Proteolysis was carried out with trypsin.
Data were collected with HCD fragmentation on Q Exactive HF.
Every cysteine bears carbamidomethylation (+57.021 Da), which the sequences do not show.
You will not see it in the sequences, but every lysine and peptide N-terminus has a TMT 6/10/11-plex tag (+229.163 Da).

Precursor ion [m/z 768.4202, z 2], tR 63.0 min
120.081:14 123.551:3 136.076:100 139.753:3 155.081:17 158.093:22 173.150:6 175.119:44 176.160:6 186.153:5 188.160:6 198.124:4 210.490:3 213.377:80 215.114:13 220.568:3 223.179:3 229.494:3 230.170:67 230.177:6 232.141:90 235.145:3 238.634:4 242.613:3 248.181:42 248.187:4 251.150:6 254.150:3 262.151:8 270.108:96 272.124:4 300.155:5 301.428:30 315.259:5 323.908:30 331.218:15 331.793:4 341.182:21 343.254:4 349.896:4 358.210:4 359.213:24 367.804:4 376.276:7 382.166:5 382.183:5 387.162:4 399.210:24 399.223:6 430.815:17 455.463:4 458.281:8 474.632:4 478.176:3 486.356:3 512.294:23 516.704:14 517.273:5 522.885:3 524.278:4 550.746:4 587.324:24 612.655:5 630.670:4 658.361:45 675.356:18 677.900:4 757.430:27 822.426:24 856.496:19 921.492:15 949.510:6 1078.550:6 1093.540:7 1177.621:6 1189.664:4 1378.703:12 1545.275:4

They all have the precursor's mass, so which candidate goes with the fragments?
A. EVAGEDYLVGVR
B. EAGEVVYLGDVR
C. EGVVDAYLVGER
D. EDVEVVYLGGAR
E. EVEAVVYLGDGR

E, i.e. EVEAVVYLGDGR. In terms of matched b and y ions, the counts are 5 for A, 3 for B, 3 for C, 3 for D and 13 for E.

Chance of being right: 0.99
Peaks accounted for: imm(Y) (136.076) | y2 (232.141) | intact tag (230.170) | b4 (658.361) | y1 (175.119) | b5 (757.430) | b1 (359.213) | b3 (587.324) | y1-17 (158.093) | b6 (856.496) | a1 (331.218) | y2-17 (215.114) | b2 (458.281) | y9 (949.510) | VEAV internal (399.223) | y11 (1177.621) | y10 (1078.550) | y5 (517.273) | VEA internal (300.155) | y4-17 (387.162) | b9 (1189.664)